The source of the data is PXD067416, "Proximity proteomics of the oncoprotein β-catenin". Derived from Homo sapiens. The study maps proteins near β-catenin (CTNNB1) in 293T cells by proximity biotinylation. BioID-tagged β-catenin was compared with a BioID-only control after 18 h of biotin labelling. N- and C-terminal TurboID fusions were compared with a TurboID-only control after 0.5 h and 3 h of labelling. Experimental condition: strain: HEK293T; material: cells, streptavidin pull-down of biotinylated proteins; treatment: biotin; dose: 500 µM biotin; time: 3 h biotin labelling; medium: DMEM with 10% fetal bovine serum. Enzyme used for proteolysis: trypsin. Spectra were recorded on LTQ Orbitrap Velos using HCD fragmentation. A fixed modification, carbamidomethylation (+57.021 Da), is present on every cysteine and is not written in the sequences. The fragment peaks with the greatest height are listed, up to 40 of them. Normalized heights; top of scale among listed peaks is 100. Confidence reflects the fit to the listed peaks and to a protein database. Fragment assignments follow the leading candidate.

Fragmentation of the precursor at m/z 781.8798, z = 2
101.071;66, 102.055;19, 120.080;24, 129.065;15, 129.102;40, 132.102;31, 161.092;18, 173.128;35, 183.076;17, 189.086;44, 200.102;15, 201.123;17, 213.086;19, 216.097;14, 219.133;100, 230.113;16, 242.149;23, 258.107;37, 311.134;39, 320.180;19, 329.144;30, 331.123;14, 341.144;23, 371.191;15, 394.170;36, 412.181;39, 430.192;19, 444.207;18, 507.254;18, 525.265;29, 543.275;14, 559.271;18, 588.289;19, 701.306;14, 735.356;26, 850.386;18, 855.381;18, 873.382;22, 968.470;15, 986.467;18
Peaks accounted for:
mz,ion
101.071,Q immonium
102.055,a1
132.102,y1
161.092,TS-CO internal
183.076,b2-H2O
189.086,TS internal
200.102,AQ internal
201.123,y2-H2O
216.097,SQ internal
219.133,y2
230.113,QT internal
242.149,QI internal
258.107,QE internal
311.134,b3-H2O
320.180,y3
329.144,b3
331.123,DSQ internal
371.191,IQE internal
412.181,b4-H2O
430.192,b4
444.207,LDSQ internal
525.265,b5-H2O
543.275,b5
559.271,y5-H2O
855.381,b8-H2O
968.470,b9-H2O
986.467,b9
Peptide call: EAQTLDSQIQETSI
ID confidence: firm
Mods: none; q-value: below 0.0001; From protein: Microtubule-associated protein 4 (MAP4, P27816); Taxon: Homo sapiens; Residues whose order the peaks leave open: E1-Q3, D6-I9, Q10-E11